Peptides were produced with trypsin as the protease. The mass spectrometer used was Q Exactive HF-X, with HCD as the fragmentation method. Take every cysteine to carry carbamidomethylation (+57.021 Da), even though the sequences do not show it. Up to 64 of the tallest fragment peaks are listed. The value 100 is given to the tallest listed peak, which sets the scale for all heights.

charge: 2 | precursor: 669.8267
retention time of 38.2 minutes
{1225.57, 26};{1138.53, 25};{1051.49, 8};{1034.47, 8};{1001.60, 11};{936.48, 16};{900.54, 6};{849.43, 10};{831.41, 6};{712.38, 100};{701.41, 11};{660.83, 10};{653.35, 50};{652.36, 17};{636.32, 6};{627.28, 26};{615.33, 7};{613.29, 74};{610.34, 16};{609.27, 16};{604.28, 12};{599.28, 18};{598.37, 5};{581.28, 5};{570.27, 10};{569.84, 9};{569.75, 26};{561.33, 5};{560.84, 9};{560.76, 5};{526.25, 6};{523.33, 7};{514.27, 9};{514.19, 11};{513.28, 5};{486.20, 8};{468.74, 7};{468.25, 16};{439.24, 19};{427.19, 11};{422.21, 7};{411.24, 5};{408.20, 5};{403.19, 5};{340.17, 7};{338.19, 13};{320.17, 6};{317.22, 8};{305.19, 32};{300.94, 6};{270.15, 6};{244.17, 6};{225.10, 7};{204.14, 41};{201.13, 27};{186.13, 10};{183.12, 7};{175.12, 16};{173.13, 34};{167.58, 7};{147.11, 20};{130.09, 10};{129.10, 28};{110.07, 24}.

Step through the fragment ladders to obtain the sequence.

The precursor ion at m/z 669.8267 carries charge 2+, so its neutral mass is 1337.639 Da.

Stepping through the y ions from the C-terminus, beginning from water plus a proton (19.018):
y1 147.11: +128.09 = K
y2 204.14: +57.03 = G
y3 305.19: +101.05 = T
y4 468.25: +163.06 = Y
y5 615.33: +147.08 = F
y6 712.38: +97.05 = P
y7 849.43: +137.05 = H
y8 936.48: +87.05 = S
y9 1051.49: +115.01 = D
y10 1138.53: +87.04 = S
y11 1225.57: +87.04 = S
What remains between the final y ion and the whole peptide (MH+)? 113.08 = L/I

b series (read from the N-terminus; start 1.007, a proton):
b2 201.13: +200.12 = possibly L/I + S, or T + V (order not shown)
b4 403.19: +202.06 = possibly A + M, or D + S (order not shown)
b6 627.28: +224.09 = possibly H + S (order not shown)
b? 1034.47: +407.19 = unidentified residues
Last b ion to whole peptide (MH+, less water): 286.17 = unidentified residues

The peptide in the match is ISSDSHPFYTGK, at 1337.625 Da by calculation. These steps cannot tell L from I.

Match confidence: very high
Ions assigned:
ion	m/z
imm H	110.07
y1-H2O	129.10
y1-NH3	130.09
y1	147.11
a2	173.13
b2-H2O	183.12
y2-H2O	186.13
b2	201.13
y2	204.14
internal-SH	225.10
b3-H2O	270.15
y3	305.19
b4	403.19
internal-PFY	408.20
y4	468.25
y8++	468.74
y9++	526.25
y10-H2O++	560.76
a6	599.28
y11-H2O++	604.28
b6-H2O	609.27
y11++	613.29
y5	615.33
b6	627.28
parent-H2O++	660.83
y6	712.38
y7	849.43
y8	936.48
b9	1034.47
y9	1051.49
y10	1138.53
y11	1225.57